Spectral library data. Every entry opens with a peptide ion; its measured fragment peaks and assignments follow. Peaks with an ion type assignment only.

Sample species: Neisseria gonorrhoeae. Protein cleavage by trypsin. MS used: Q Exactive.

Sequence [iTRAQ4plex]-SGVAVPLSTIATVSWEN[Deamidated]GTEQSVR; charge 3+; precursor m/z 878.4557
145.109	72	cleaved tag
175.119	114	y1+
360.236	58	a3+
361.219	43	y3+
388.232	134	b3+
431.274	143	a4+
459.269	602	b4+
489.278	92	y4+
530.345	75	a5+
558.337	999	b5+
655.395	195	b6+
768.473	224	b7+
776.390	444	y7+
837.500	111	b8-H2O+
891.417	250	y8+
938.545	357	b9-H2O+
956.559	73	b9+
1002.445	52	y9-H2O+
1020.459	236	y9+
1051.628	129	b10-H2O+
1206.540	237	y10+
1223.715	57	b12-H2O+
1275.561	68	y11-H2O+
1293.572	520	y11+
1392.642	102	y12+
1493.701	104	y13+
1564.730	110	y14+
Posterior probability: 0.99